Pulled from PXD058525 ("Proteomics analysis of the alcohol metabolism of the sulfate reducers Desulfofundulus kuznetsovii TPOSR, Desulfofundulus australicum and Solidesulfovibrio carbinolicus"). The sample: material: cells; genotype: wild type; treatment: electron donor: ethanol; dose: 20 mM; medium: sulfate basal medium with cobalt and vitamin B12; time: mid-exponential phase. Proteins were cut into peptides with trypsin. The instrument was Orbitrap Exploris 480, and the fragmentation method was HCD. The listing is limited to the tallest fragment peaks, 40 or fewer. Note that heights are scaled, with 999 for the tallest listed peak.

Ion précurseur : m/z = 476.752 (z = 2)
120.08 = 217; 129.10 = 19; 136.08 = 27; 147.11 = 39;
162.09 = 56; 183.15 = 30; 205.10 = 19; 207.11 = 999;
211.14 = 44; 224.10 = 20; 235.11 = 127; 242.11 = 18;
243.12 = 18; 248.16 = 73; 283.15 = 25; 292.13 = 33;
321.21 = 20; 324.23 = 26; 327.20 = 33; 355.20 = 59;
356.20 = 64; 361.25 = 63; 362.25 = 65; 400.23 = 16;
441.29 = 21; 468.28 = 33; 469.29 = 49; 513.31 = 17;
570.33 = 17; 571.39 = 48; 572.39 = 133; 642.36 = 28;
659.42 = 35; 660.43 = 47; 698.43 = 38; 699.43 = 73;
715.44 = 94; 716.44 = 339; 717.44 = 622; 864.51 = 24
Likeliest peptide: FYEIPQR
Estimated probability: 0.90
Modified residues: none; Molecular formula: C45H65N11O12; Matched intensity: 9%; Bond coverage: 3 of 6; Precursor neutral mass: 951.489 Da
Peak identities: 120.08 is immonium F; 136.08 is immonium Y; 283.15 is a2; 400.23 is y3; 513.31 is y4; 642.36 is y5